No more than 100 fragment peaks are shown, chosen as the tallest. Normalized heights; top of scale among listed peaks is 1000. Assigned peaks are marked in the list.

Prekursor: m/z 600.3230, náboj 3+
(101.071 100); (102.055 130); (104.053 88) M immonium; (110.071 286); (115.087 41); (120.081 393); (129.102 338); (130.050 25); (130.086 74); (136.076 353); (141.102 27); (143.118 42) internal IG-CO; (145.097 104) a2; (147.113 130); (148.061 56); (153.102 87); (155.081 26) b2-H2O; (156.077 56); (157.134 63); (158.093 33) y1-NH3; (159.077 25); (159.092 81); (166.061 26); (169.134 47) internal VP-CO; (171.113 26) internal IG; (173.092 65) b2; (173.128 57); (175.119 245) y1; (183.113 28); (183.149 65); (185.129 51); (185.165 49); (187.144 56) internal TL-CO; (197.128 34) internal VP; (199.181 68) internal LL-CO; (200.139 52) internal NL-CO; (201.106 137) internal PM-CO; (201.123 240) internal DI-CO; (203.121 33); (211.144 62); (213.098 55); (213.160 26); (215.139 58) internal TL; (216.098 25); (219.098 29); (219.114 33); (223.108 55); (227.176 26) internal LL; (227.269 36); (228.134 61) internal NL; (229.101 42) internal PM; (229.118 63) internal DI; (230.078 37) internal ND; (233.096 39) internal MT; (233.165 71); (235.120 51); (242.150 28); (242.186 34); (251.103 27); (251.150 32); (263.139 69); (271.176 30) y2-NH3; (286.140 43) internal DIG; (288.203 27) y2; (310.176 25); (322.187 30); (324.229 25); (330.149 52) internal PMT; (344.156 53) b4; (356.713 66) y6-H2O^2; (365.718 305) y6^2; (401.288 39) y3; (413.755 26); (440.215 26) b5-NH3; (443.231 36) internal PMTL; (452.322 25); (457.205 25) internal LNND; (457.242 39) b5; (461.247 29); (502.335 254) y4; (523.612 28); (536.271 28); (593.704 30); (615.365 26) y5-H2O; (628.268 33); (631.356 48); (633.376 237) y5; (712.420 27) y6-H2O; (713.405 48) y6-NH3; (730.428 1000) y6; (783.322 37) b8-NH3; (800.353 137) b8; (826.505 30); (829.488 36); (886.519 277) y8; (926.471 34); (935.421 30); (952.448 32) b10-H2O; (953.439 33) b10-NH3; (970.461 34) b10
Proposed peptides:
  TAGNLNNDIGVPMTLLR, high
Monoisotopic mass: 1797.9407 Da | Precursor mass error: +3.6 ppm | Share of listed intensity explained: 55% | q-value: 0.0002 | Precursor neutral mass: 1797.947 Da | Peptide ends: one end was not made by the enzyme | Stretches of unproven order: T1-A2, G3-N4, N6-D8

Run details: Proteolysis was carried out with trypsin. Fragmented using HCD.